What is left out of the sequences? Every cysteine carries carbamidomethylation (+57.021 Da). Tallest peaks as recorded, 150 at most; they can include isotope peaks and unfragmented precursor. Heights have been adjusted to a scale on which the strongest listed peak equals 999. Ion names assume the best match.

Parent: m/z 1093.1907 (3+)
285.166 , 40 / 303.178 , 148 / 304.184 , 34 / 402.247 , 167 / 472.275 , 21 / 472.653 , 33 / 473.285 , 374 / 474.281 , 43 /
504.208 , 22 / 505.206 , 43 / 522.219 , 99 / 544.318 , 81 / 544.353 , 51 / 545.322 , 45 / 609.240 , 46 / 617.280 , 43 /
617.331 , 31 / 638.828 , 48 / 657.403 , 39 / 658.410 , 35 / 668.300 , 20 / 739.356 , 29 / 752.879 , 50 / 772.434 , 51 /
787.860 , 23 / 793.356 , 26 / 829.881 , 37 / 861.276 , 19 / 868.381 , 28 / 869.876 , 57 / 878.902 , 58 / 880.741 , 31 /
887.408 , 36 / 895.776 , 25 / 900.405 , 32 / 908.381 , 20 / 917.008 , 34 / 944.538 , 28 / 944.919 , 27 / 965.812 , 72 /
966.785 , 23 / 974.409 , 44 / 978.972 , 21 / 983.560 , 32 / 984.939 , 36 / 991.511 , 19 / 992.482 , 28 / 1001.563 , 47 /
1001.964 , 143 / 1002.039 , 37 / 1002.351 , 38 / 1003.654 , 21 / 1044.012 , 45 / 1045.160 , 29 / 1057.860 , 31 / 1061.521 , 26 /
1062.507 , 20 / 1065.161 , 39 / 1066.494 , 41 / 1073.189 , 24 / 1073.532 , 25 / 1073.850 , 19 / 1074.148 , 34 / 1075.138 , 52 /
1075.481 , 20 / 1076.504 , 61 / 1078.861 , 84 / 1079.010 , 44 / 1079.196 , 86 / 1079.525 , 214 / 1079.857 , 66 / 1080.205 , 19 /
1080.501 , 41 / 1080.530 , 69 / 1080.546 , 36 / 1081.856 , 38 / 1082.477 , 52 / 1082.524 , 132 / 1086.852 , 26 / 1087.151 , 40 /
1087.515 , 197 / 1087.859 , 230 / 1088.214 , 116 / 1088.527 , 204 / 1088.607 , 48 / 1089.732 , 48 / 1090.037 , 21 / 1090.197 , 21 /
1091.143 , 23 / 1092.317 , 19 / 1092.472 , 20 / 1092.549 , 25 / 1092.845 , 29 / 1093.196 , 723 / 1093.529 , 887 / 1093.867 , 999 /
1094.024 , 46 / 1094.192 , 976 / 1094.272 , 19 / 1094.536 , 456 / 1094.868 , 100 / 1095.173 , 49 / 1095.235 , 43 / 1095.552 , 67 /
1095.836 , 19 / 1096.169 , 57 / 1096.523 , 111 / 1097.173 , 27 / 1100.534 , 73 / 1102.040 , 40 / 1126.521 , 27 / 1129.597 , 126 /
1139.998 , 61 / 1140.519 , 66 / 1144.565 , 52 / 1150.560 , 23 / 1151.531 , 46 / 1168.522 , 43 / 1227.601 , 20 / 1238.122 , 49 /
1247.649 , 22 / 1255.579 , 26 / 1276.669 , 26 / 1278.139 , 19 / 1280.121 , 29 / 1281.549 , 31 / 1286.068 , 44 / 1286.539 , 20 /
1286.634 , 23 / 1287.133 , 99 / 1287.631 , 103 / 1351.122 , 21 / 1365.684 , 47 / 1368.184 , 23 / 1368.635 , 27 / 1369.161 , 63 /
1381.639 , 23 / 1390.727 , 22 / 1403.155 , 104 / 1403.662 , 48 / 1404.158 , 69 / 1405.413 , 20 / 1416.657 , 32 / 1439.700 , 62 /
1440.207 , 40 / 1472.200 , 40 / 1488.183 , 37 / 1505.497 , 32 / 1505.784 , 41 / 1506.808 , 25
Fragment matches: 303.178 -> y2, 402.247 -> y3, 473.285 -> y4, 544.318 -> y5, 657.403 -> y6, 772.434 -> y7, 472.275 -> y8++, 1129.597 -> y10, 1276.669 -> y11, 638.828 -> y11++, 1286.634 -> y22++, 1151.531 -> b11, 887.408 -> b16++, 944.919 -> b17++, 1403.155 -> b25++, 285.166 -> y2-H2O, 1227.601 -> y21-NH3++, 1278.139 -> y22-NH3++, 1281.549 -> b12-NH3, 1381.639 -> b13-CH4SO, 878.902 -> b16-NH3++, 1066.494 -> b19-NH3++, 1087.515 -> prec-NH3+++, 1093.196 -> prec+++, 304.184 -> y2 iso1, 545.322 -> y5 iso1, 1087.859 -> prec-NH3+++ iso1, 1093.529 -> prec+++ iso1, 1093.867 -> prec+++ iso2, 1094.192 -> prec+++ iso3, 1403.662 -> b25++ iso1, 1404.158 -> b25++ iso2
Matches:
#1 AAEDYGVTKTDM[Oxidation]FQTVDLFEGK[Carbamyl]DLAAVQR 35%
Observed mass: 3276.550 Da

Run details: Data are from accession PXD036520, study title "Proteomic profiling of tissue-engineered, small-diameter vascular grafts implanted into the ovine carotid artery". Origin (species): Ovis aries. Protease used: trypsin. Mass spectrometer used: timsTOF Pro.